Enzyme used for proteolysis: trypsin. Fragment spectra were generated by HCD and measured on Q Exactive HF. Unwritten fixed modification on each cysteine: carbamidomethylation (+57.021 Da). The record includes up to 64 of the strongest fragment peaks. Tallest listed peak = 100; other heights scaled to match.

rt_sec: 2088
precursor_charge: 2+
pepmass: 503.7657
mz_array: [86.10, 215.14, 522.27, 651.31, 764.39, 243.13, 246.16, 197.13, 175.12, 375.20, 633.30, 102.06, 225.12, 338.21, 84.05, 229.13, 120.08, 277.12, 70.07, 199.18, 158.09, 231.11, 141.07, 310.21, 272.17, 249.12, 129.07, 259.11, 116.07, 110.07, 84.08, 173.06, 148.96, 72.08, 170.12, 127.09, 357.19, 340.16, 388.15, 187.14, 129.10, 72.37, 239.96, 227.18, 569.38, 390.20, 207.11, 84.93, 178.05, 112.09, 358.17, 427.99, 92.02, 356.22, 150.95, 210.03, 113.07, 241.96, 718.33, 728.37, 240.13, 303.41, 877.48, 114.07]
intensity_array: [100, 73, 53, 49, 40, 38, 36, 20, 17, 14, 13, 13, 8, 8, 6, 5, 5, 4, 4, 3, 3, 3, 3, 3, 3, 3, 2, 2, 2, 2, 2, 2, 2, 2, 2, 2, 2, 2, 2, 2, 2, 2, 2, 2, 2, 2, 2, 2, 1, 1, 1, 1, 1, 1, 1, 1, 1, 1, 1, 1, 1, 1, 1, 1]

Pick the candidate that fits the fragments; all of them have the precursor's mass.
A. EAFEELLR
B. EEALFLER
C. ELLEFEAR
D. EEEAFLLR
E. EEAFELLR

Answer: C

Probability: 0.99
Peak identities:
175.12  y(1)
246.16  y(2)
375.20  y(3)
522.27  y(4)
651.31  y(5)
764.39  y(6)
877.48  y(7)
243.13  b(2)
356.22  b(3)
158.09  y(1)-NH3
229.13  y(2)-NH3
357.19  y(3)-H2O
358.17  y(3)-NH3
633.30  y(5)-H2O
225.12  b(2)-H2O
338.21  b(3)-H2O
102.06  a(1)
215.14  a(2)
199.18  internal LL-CO
227.18  internal LL
249.12  internal EF-CO
259.11  internal EF-H2O
277.12  internal EF
390.20  internal LEF
84.05  imm E-H2O
86.10  imm L/I
112.09  imm R-NH3
120.08  imm F